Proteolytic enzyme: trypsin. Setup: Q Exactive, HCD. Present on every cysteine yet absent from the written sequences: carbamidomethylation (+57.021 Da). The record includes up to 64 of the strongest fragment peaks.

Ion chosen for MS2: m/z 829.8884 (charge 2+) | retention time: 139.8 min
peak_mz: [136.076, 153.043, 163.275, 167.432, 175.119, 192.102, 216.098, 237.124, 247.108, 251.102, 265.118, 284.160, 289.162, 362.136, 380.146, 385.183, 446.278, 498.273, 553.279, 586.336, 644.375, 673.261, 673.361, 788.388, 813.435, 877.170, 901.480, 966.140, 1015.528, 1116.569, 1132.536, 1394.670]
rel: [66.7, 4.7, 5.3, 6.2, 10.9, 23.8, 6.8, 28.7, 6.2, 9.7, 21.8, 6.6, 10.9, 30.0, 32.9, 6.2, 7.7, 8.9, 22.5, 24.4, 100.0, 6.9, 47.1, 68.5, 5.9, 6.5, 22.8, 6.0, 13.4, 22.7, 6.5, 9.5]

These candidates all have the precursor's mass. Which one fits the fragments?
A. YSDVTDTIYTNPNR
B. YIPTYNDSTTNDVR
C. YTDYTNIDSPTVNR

(C)
b and y ions matched in the spectrum: 3 for A, 1 for B and 11 for C.

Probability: 99%
Fragment matches: 175.12 [y1] | 289.16 [y2] | 586.34 [y5] | 673.36 [y6] | 788.39 [y7] | 901.48 [y8] | 1015.53 [y9] | 1116.57 [y10] | 1394.67 [y12] | 265.12 [b2] | 380.15 [b3] | 247.11 [b2-H2O] | 362.14 [b3-H2O] | 237.12 [a2] | 216.10 [internal TN] | 136.08 [immonium Y]